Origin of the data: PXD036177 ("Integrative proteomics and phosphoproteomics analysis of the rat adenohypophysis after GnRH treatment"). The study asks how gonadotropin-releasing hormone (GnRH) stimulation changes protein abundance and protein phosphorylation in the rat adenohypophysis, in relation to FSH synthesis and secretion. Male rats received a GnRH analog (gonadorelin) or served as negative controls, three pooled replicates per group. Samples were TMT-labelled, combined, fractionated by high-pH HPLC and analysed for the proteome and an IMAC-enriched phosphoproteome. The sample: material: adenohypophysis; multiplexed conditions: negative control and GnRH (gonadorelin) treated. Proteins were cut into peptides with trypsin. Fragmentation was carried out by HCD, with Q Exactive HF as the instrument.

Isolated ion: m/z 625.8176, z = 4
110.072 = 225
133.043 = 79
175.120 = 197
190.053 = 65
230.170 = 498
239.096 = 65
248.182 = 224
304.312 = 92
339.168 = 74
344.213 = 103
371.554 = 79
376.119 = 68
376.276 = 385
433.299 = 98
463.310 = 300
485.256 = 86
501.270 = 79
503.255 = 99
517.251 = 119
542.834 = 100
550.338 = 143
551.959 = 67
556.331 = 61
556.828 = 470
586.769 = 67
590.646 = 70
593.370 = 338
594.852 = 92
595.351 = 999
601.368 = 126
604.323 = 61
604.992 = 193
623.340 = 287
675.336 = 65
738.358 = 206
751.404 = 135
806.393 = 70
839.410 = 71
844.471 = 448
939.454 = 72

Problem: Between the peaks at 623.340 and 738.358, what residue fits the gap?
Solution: The step is 115.018; aspartate (D) has residue mass 115.027 and matches it.

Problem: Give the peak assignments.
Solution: Imm-H (110.072) | Imm-C(cam) (133.043) | whole tag (230.170) | b6+++ (371.554) | y1 (376.276) | y2 (463.310) | b9+++ (501.270) | b6++ (556.828) | y3 (623.340) | y4 (738.358) | b9++ (751.404) | y5 (839.410) | b12++ (939.454)

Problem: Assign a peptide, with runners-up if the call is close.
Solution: (+229.16)-THTGEK(+229.16)PYEC(+57.02)TDC(+57.02)SK(+229.16) [confident]

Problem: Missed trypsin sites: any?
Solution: None present.

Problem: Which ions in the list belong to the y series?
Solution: y1, y2, y3, y4 and y5.

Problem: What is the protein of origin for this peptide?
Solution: RIKEN cDNA 2610008E11 gene like (2610008E11Rikl, D3ZKP7), residues 576 to 590.

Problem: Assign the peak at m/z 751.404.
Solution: The identity of the m/z 751.404 peak is b9++: the first 9 residues (THTGEKPYE), charge 2+.